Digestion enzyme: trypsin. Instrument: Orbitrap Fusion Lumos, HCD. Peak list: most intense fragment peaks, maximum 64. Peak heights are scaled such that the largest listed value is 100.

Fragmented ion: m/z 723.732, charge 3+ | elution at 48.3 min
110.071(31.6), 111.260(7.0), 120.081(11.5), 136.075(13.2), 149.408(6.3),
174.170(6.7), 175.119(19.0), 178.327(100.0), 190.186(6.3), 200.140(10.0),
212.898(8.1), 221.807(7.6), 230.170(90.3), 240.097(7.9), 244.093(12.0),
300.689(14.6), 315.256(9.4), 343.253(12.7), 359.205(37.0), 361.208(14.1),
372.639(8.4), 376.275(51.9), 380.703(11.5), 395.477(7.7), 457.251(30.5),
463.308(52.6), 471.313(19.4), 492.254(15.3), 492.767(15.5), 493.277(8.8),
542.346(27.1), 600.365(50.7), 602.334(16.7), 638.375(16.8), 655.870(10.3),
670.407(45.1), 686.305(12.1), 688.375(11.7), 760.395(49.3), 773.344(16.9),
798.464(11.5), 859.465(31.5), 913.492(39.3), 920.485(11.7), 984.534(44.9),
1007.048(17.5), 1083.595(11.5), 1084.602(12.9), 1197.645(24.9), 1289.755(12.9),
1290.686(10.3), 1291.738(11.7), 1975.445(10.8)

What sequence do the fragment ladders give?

Precursor m/z 723.732, charge 3+, neutral mass 2168.174 Da.

In the y series, reading runs from the C-terminus and begins at water plus a proton (19.018):
y1 376.275: +357.257 = K(+229.16)
y2 463.308: +87.033 = S
y3 600.365: +137.057 = H
y4 760.395: +160.030 = C(+57.02)
y5 859.465: +99.070 = V
From the last y ion up to MH+: 1309.72 = unidentified residues

b ions: N-terminus first, starting mass one proton (1.007):
b1 343.253: +342.246 = L/I with the terminal +229.16
b2 471.313: +128.060 = Q
b3 542.346: +71.033 = A
b4 670.407: +128.061 = Q
b5 798.464: +128.057 = Q
b6 913.492: +115.028 = D
b7 984.534: +71.042 = A
b8 1083.595: +99.061 = V
b9 1197.645: +114.050 = N

Across the two ladders, b 1197.645 to the complement of y 859.465: 113.08 = L/I

So the match is [TMT6plex]-LQAQQDAVNIVC[Carbamidomethyl]HSK[TMT6plex], and its mass works out to 2168.178 Da. Note that the steps do not separate L from I.

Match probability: 0.99
Assigned peaks: 110.071 is imm. H | 230.170 is intact tag | 244.093 is QD internal | 300.689 is y3^2 | 315.256 is a1 | 343.253 is b1 | 376.275 is y1 | 380.703 is y4^2 | 463.308 is y2 | 471.313 is b2 | 542.346 is b3 | 600.365 is y3 | 670.407 is b4 | 760.395 is y4 | 798.464 is b5 | 859.465 is y5 | 913.492 is b6 | 984.534 is b7 | 1083.595 is b8 | 1084.602 is b8+i | 1197.645 is b9